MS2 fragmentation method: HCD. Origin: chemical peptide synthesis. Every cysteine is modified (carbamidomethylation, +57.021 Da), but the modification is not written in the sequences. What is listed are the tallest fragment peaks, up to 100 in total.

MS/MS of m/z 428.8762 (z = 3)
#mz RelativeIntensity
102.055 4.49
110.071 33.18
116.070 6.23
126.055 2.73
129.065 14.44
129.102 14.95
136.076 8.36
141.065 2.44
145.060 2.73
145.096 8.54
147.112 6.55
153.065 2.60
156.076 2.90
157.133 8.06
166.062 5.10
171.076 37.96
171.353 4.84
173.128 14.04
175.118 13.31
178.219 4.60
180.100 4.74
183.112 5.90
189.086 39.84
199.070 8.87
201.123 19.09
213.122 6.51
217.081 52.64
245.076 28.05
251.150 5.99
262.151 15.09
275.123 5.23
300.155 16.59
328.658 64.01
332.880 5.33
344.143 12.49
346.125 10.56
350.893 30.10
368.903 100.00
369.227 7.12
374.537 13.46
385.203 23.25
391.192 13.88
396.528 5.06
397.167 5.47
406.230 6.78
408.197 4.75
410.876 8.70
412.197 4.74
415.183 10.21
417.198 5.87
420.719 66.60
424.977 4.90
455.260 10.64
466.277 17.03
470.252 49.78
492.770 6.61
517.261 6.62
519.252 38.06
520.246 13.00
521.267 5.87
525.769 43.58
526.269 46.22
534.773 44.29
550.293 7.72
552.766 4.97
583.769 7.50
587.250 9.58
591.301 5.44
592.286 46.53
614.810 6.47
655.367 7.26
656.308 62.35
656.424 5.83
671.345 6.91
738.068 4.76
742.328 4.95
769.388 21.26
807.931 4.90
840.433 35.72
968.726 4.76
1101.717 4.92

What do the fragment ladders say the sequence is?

A neutral mass of 1283.607 Da follows from the precursor at m/z 428.8762 with charge 3+.

y series, read from the C-terminus, starting from water plus a proton (19.018):
y1 175.118: +156.100 = R
y2 262.151: +87.033 = S
y3 391.192: +129.041 = E
y4 519.252: +128.060 = Q
y5 656.308: +137.056 = H
y6 769.388: +113.080 = L/I
y7 840.433: +71.045 = A
Gap between the last y ion and the whole peptide (MH+): 444.18 = unidentified residues

b series, read from the N-terminus, beginning at a proton (1.007):
b2 217.081: +216.074 = possibly D + T, or E + S (order not shown)
b3 346.125: +129.044 = E

Given the precursor mass, the b ion at 346.125 and the y ion at 840.433 break bonds that are 99.06 apart: V

Sequence with mass gaps: [216.074]EVALHQESR. Any L could be I.

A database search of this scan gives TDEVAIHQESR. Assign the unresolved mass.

TD accounts for the 216.074 gap (calc. 216.075).
Its calculated mass is 1283.611 Da, and the precursor gives 1283.607.

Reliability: confident, 99%
Ions assigned:
102.06 → imm E
110.07 → imm H
175.12 → y1
189.09 → a2
199.07 → b2-18
217.08 → b2
245.08 → internal-DE
251.15 → internal-IH
262.15 → y2
300.16 → internal-EVA
328.66 → y5(2+)
344.14 → internal-DEV
346.13 → b3
385.20 → y6(2+)
391.19 → y3
415.18 → internal-DEVA
420.72 → y7(2+)
470.25 → y8(2+)
519.25 → y4
525.77 → y9-18(2+)
526.27 → y9-18(2+) 13C
534.77 → y9(2+)
583.77 → y10-17(2+)
592.29 → y10(2+)
656.31 → y5
769.39 → y6
840.43 → y7